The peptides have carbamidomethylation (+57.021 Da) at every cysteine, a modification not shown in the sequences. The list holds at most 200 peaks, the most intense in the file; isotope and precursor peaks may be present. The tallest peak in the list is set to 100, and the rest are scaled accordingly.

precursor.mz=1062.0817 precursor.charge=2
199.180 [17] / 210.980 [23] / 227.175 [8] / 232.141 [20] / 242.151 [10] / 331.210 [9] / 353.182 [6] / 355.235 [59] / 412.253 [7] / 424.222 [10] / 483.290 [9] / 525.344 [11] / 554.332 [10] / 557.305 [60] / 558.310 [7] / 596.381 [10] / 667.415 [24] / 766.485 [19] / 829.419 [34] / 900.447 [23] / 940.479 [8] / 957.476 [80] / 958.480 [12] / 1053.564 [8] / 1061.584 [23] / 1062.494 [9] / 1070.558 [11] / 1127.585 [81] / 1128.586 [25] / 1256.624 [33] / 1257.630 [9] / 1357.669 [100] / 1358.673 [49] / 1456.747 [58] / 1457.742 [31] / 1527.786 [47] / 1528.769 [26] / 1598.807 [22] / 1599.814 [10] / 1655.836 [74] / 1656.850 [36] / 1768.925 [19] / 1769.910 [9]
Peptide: IIQLGAAVTEGLGAGSQPEVGR, 0.99
Elemental formula: C91H155N27O31 | Theoretical neutral mass: 2122.1382 Da | Bonds covered: 16 of 21 | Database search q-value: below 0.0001 | From protein: Cell division protein FtsZ (ftsZ, Q57C84) | Location: 61-82 | Organism: Brucella abortus | Stretches of unproven order: G15-Q17, P18-E19, G21-R22
Peak annotations:
199.180,a2
227.175,b2
232.141,y2
242.151,IQ internal
331.210,y3
355.235,b3
412.253,IQLG internal
525.344,b5
557.305,y5
558.310,y5 isotope
596.381,b6
667.415,b7
766.485,b8
829.419,y8
900.447,y9
940.479,y20-NH3 2+
957.476,y10
958.480,y10 isotope
1053.564,parent-NH3 2+
1070.558,y11
1127.585,y12
1128.586,y12 isotope
1256.624,y13
1257.630,y13 isotope
1357.669,y14
1358.673,y14 isotope
1456.747,y15
1457.742,y15 isotope
1527.786,y16
1598.807,y17
1599.814,y17 isotope
1655.836,y18
1656.850,y18 isotope
1768.925,y19

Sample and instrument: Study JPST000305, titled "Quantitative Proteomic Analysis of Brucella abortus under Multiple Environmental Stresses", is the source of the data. Sample organism: Brucella abortus. The sample: strain: 104-M; material: cells. Digestion of the proteins employed trypsin. MS instrument: Q Exactive.